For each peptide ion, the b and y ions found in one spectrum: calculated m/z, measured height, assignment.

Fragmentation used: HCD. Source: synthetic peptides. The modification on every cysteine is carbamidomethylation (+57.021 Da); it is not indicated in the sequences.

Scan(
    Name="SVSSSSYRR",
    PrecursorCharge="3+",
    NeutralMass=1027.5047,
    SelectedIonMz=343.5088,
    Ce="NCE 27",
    mz=np.array([175.119, 187.108, 334.677, 378.193, 421.709, 471.244]),
    int=np.array([60, 50, 20, 50, 1000, 60]),
    assignment=["y1", "b2", "y5++", "y6++", "y7++", "y8++"]
)

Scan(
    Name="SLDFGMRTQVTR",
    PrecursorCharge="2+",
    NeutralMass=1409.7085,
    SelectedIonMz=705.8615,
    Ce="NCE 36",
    mz=np.array([175.119, 201.123, 276.167, 316.150, 375.235, 474.756, 503.294, 548.290, 604.341, 605.803, 807.382, 908.429, 1036.488, 1135.556, 1236.604]),
    int=np.array([330, 170, 50, 180, 40, 50, 50, 1000, 130, 40, 30, 10, 60, 30, 20]),
    assignment=["y1", "b2", "y2", "b3", "y3", "y8++", "y4", "y9++", "y5", "y10++", "b7", "b8", "b9", "b10", "b11"]
)

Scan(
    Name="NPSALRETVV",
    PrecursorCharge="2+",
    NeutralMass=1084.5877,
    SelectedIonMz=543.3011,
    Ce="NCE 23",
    mz=np.array([118.086, 212.103, 217.155, 370.172, 384.704, 435.227, 484.762, 486.280, 603.346, 716.430, 768.400, 787.467, 869.448, 874.499, 968.516]),
    int=np.array([385, 385, 308, 77, 154, 692, 1000, 1000, 231, 385, 231, 461, 461, 461, 308]),
    assignment=["y1", "b2", "y2", "b4", "b7++", "b8++", "b9++", "y9++", "y5", "y6", "b7", "y7", "b8", "y8", "b9"]
)

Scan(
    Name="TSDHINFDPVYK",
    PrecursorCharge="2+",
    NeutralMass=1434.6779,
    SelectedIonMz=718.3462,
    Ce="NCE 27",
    mz=np.array([147.113, 310.176, 441.173, 506.297, 514.228, 554.257, 566.793, 621.324, 624.306, 667.822, 668.300, 768.393, 815.368, 882.436, 930.395, 995.520, 1126.516, 1289.580]),
    int=np.array([140, 440, 270, 1000, 130, 350, 270, 50, 180, 90, 140, 60, 90, 350, 840, 200, 270, 90]),
    assignment=["y1", "y2", "b4", "y4", "b9++", "b5", "y9++", "y5", "y10++", "y11++", "b6", "y6", "b7", "y7", "b8", "y8", "b10", "b11"]
)

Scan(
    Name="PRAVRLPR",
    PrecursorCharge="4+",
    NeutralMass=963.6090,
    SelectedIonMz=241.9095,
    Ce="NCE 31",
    mz=np.array([127.584, 136.589, 175.119, 193.132, 194.127, 254.161, 271.182, 272.172, 289.859, 290.688, 320.716, 325.198, 356.235, 385.256, 424.267]),
    int=np.array([30, 30, 1000, 30, 90, 340, 140, 880, 720, 130, 260, 90, 770, 320, 150]),
    assignment=["b2++", "y2++", "y1", "y3++", "b5+++", "b2", "y4++", "y2", "y7+++", "b5++", "y5++", "b3", "y6++", "y3", "b4"]
)

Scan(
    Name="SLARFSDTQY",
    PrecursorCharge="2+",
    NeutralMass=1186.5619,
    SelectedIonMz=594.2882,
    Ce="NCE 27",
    mz=np.array([182.081, 201.123, 272.160, 310.140, 389.198, 411.187, 428.262, 439.722, 503.751, 575.330, 662.362, 777.389, 878.437, 916.416, 987.453, 1006.495]),
    int=np.array([830, 460, 50, 160, 90, 50, 200, 460, 180, 130, 270, 1000, 850, 50, 220, 940]),
    assignment=["y1", "b2", "b3", "y2", "b7++", "y3", "b4", "b8++", "b9++", "b5", "b6", "b7", "b8", "y7", "y8", "b9"]
)

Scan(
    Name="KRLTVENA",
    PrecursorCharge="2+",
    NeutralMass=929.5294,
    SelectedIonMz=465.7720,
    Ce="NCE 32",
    mz=np.array([204.098, 285.203, 299.705, 364.227, 421.248, 499.335, 598.404, 727.446, 802.442, 841.489]),
    int=np.array([330, 80, 60, 190, 150, 110, 360, 1000, 60, 100]),
    assignment=["y2", "b2", "b5++", "b6++", "b7++", "b4", "b5", "b6", "y7", "b7"]
)